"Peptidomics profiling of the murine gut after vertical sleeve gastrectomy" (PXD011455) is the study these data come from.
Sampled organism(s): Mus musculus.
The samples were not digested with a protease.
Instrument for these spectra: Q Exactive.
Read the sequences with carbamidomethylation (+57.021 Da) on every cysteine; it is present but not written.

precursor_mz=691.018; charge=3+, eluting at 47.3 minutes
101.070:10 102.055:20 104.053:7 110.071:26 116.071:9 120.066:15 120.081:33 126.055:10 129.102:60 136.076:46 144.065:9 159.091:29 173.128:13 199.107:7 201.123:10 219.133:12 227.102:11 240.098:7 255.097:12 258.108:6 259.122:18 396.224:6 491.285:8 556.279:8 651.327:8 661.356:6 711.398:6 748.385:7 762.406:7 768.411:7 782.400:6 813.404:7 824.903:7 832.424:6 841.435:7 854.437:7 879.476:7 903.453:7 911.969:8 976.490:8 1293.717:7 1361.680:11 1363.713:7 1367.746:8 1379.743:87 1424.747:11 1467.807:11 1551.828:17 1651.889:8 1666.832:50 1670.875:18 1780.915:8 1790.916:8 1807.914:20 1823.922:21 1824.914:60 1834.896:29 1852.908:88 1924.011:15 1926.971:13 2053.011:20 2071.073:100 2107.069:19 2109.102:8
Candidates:
- (ac)-TEQMTLRGTLKGHNGWVT [0.90]
PTMs: acetylation on the N-terminus
Theoretical neutral mass: 2070.0317 Da
Backbone bonds with an ion: 6 of 17
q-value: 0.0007
Source protein: Small ribosomal subunit protein RACK1 (Rack1, P68040)
Precursor neutral mass: 2070.032 Da
Residues whose order the peaks leave open: E2-Q3, M4-H13, N14-G15
Assigned peaks: 101.070: immonium Q, 102.055: y1-H2O+, 104.053: immonium M, 110.071: immonium H, 116.071: a1+, 120.066: y1+, 144.065: b1+, 159.091: immonium W, 201.123: y2-H2O+, 219.133: y2+, 255.097: b2-H2O+, 748.385: b13++, 976.490: b17++, 1666.832: b15+, 1670.875: y15+, 1780.915: y16-H2O+, 1824.914: a16+, 1834.896: b16-H2O+, 1852.908: b16+